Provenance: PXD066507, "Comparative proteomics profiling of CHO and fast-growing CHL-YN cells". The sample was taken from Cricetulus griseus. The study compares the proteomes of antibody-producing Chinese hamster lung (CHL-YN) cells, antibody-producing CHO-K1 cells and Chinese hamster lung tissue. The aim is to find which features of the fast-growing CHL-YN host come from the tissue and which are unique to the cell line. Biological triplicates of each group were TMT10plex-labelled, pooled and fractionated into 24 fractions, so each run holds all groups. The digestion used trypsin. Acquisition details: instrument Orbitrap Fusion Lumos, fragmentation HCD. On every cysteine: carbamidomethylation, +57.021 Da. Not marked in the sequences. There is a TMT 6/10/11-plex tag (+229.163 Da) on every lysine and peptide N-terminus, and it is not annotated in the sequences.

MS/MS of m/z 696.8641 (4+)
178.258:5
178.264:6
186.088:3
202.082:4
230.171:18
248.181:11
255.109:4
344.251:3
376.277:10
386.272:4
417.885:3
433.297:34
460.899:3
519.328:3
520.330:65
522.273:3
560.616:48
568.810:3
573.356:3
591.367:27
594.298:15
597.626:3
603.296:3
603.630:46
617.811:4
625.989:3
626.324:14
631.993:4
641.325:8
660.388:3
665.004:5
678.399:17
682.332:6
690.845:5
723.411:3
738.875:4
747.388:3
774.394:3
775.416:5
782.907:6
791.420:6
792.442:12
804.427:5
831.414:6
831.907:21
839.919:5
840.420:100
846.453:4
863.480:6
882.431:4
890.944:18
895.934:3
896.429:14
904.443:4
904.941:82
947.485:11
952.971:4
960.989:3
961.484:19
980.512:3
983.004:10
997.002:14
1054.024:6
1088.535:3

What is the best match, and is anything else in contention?
#1 RHAEQERDELADEIANSASGK: 0.99

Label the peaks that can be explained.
{"186.09": "int AN", "202.08": "int NS", "230.17": "cleaved tag", "376.28": "y1", "386.27": "b1", "417.89": "b8^3", "433.30": "y2", "460.90": "b9^3", "520.33": "y3", "522.27": "b11^3", "560.62": "b12^3", "568.81": "b7^2", "573.36": "y4-H2O", "591.37": "y4", "603.63": "b13^3", "617.81": "b8-NH3^2", "626.32": "b8^2", "641.33": "b14^3", "660.39": "y5-H2O", "665.00": "b15^3", "678.40": "y5", "682.33": "b9-NH3^2", "690.85": "b9^2", "723.41": "b4", "738.88": "b10-NH3^2", "747.39": "b10^2", "774.39": "b11-NH3^2", "775.42": "y6-NH3", "782.91": "b11^2", "792.44": "y6", "831.41": "b12-H2O^2", "831.91": "b12-NH3^2", "840.42": "b12^2", "846.45": "y7-NH3", "863.48": "y7", "895.93": "b13-H2O^2", "896.43": "b13-NH3^2", "904.94": "b13^2", "952.97": "b14-NH3^2", "961.48": "b14^2", "980.51": "b6", "997.00": "b15^2", "1054.02": "b16^2", "1088.54": "b17-H2O^2"}

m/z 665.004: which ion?
Ion: b15^3. m/z: 665.004. Corresponds to the first 15 residues (RHAEQERDELADEIA), charge 3+.

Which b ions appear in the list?
b1, b4, b6, b7, b8, b9, b10, b11, b12, b13, b14, b15 and b16.

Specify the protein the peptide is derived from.
Myosin-10 (Myh10, A0A8C2MF92), residues 1735 to 1755.